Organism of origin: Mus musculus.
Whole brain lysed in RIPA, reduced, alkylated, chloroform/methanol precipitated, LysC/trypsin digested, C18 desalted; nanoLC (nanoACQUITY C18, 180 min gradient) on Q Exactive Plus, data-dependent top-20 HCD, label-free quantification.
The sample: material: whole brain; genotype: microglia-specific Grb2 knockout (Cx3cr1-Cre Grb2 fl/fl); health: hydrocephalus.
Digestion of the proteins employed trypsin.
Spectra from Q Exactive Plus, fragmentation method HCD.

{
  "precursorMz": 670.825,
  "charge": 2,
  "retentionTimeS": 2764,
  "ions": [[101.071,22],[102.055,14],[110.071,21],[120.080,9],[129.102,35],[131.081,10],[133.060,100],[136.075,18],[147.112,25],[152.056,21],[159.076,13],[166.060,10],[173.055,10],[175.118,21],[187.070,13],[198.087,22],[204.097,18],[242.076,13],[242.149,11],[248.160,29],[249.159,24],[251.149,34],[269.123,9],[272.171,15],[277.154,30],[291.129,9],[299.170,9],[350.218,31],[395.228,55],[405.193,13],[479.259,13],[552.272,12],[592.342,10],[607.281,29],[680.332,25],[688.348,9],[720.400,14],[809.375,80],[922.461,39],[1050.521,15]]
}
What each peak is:
133.060 y1 +N
204.097 y2 +A
291.129 y3 +S
251.149 b2 +IH
350.218 b3 +V
552.272 b5 +SD
680.332 b6 +Q
809.375 b7 +E
405.193 b7 2+
922.461 b8 +L
1050.521 b9 +Q
187.070 y2-NH3
131.081 internal SA-CO
159.076 internal SA
242.149 internal LQ
101.071 imm(Q)
102.055 imm(E)
110.071 imm(H)
First choice: IHVSDQELQSAN
Estimated confidence: 0.99
Mods: none
Calculated mass: 1339.6368 Da
Matched intensity: 53%
Bond coverage: 9 of 11
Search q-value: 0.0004
Protein: Ubiquitin-like modifier-activating enzyme 1 (Uba1, Q02053)
Precursor neutral mass: 1339.635 Da
Peptide ends: one end was not made by the enzyme